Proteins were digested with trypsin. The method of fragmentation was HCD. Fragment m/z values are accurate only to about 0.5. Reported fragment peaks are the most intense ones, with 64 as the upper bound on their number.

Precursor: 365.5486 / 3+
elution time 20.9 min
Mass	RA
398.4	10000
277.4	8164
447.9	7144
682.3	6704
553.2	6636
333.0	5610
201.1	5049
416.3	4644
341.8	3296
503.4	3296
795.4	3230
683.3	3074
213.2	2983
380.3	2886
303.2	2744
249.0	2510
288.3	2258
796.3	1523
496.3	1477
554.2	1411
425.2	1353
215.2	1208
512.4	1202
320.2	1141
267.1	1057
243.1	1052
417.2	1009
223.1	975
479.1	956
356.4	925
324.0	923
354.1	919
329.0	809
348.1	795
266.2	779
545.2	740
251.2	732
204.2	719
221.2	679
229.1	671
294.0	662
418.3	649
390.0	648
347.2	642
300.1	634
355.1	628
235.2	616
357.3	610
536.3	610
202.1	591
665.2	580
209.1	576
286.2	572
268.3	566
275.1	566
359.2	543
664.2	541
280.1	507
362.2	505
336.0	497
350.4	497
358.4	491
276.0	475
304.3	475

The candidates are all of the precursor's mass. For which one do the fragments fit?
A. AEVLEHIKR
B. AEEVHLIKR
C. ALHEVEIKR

A
The number of matched b and y ions is 13 for A, 6 for B and 6 for C.

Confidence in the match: 99%
Peak assignments:
mz,ion
201.1,b2
277.4,y4^2+
300.1,b3
303.2,y2
341.8,y5^2+
398.4,y6^2+
416.3,y3
417.2,y3 iso1
447.9,y7^2+
512.4,y8^2+
536.3,y4-NH3
553.2,y4
554.2,y4 iso1
682.3,y5
683.3,y5 iso1
795.4,y6
796.3,y6 iso1